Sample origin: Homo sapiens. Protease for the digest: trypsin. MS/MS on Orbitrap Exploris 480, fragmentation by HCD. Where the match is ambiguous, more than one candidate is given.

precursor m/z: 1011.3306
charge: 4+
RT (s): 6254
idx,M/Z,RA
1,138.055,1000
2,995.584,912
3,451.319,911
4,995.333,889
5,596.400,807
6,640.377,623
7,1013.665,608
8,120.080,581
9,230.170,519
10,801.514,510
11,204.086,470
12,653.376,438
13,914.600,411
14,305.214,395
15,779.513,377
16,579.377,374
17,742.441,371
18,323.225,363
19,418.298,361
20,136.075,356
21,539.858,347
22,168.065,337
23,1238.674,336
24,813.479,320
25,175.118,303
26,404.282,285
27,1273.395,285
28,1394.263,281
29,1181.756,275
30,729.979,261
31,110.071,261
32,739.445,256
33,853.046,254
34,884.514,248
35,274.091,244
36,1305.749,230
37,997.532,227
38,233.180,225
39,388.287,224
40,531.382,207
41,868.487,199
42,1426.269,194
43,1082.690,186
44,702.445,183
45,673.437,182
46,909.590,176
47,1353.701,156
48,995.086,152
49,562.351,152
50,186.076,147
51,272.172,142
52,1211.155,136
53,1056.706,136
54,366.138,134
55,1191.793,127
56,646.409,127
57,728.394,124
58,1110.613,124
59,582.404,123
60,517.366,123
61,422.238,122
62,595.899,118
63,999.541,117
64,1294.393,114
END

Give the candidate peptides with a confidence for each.
[+304.2071]-VLEK[+304.2071]LPGLVFLYM[+15.9949]EK[+304.2071]N[+0.9840]QLEEVPSALPR (strong)

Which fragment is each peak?
120.08 (immonium F) | 136.08 (immonium Y) | 175.12 (y1) | 272.17 (y2) | 305.21 (cleaved tag) | 404.28 (b1) | 517.37 (b2) | 539.86 (b4^2) | 596.40 (b5^2) | 640.38 (y6) | 646.41 (b3) | 673.44 (b7^2) | 729.98 (b8^2) | 739.45 (y7) | 779.51 (b9^2) | 853.05 (b10^2) | 868.49 (y8) | 909.59 (b11^2) | 995.33 (prec-CH4SO^4) | 995.58 (prec-CH4SO^4 M+1) | 997.53 (y9) | 1110.61 (y10) | 1191.79 (b5) | 1238.67 (y11) | 1353.70 (y12) | 1394.26 (y22-CH4SO^2) | 1426.27 (y22^2)

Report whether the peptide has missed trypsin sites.
Cleavage was missed after K4 and K15, for a total of 2.

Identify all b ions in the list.
b1, b2, b3, b4, b5, b7, b8, b9, b10 and b11.